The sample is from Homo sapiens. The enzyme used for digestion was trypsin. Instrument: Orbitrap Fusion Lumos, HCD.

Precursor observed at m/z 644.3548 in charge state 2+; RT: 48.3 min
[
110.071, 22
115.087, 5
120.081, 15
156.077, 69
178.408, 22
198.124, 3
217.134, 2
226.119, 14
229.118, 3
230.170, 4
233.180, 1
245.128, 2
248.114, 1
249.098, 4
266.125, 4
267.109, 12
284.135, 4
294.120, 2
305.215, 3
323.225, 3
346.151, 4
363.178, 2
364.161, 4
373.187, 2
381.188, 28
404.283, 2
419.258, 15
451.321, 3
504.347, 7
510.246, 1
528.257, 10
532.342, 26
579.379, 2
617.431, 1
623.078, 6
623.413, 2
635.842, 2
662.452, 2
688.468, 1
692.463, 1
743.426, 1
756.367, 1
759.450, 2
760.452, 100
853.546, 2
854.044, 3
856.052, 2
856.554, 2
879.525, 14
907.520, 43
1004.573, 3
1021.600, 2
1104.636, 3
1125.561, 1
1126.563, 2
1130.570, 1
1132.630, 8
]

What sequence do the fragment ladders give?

A neutral mass of 1286.695 Da follows from the precursor at m/z 644.3548 with charge 2+.

y ladder (C-terminus first), start = water + proton (19.018):
y1 156.077: +137.059 = H
y2 284.135: +128.058 = Q
y3 381.188: +97.053 = P
y4 528.257: +147.069 = F
y6 756.367: +228.110 = possibly D + L/I, or E + V, or M + P (order not shown)
The gap from the last y ion to the whole peptide (MH+) is 531.34, which corresponds to possibly A + R, or L/I + N, or Q + V, after taking off the terminal +304.21 (order not shown)

The b ions, taken from the N-terminus, build up from a proton (1.007):
b1 419.258: +418.251 = N with the terminal +304.21
b2 532.342: +113.084 = L/I
b4 760.452: +228.110 = possibly D + L/I, or E + V, or M + P (order not shown)
b5 907.520: +147.068 = F
b6 1004.573: +97.053 = P
b7 1132.630: +128.057 = Q
Step from the final b ion to the whole peptide (MH+ - H2O): 137.06 = H

The steps fix [+304.2071]-NL[228.110]FPQH, where a mass stands for residues that they leave open. L stands for leucine or isoleucine, which have the same mass.

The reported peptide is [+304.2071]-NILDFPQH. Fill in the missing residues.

LD accounts for the 228.110 gap (calc. 228.111).
Whole peptide: calculated 1286.694 Da, measured 1286.695.

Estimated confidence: very strong
Annotation: b4 = 760.45; y1 = 156.08; b5 = 907.52; y3 = 381.19; b2 = 532.34; Imm-H = 110.07; b1 = 419.26; Imm-F = 120.08; a5 = 879.53; PQ internal = 226.12; y2-NH3 = 267.11; y4 = 528.26; b7 = 1132.63; a2 = 504.35; y2-H2O = 266.13; y3-NH3 = 364.16; y2 = 284.14; LD internal = 229.12; a7 = 1104.64; intact tag = 305.22; b6 = 1004.57; PQ-CO internal = 198.12; y3-H2O = 363.18; FPQ internal = 373.19; precursor-NH3^2 = 635.84; FP internal = 245.13; FP-CO internal = 217.13; b4-NH3 = 743.43; y4-H2O = 510.25; a3 = 617.43; y6 = 756.37